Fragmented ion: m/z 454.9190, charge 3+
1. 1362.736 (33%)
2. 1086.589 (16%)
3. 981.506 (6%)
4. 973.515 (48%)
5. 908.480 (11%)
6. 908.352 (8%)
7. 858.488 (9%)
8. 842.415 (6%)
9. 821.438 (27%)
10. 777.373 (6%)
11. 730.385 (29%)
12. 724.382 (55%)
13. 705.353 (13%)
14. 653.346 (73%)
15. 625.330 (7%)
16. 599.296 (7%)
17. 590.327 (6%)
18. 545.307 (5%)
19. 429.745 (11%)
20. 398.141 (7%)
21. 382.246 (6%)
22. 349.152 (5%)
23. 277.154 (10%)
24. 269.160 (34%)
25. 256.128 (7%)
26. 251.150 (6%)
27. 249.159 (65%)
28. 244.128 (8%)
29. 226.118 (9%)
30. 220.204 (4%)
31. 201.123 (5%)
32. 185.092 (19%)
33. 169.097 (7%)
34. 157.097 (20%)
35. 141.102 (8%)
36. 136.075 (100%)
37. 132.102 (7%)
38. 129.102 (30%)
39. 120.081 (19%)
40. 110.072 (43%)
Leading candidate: LYIDKGQYLHI (confidence 99%)
Molecular formula: C65H99N15O17
Precursor mass error: +0.6 ppm
Intensity explained: 56%
Bonds covered: 9 of 10
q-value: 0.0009
Taxon: Homo sapiens
Measured neutral mass: 1361.735 Da
Residues whose order the peaks leave open: G6-Q7
Peak identities: immonium H at 110.072, y1 at 132.102, immonium Y at 136.075, int. DK at 244.128, a2 at 249.159, y2-H2O at 251.150, y2 at 269.160, b2 at 277.154, int. GQY at 349.152, y3 at 382.246, y7^2 at 429.745, y4 at 545.307, y10^2 at 625.330, y6 at 730.385, y7 at 858.488, y8 at 973.515, b8 at 981.506, y9 at 1086.589, prec at 1362.736

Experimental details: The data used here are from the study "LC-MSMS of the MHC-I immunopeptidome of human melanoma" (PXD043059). Species: Homo sapiens. Sample details: extract: MHC class I immunoprecipitated peptides. No protease digestion was performed before the peptides were measured. Run on orbitrap.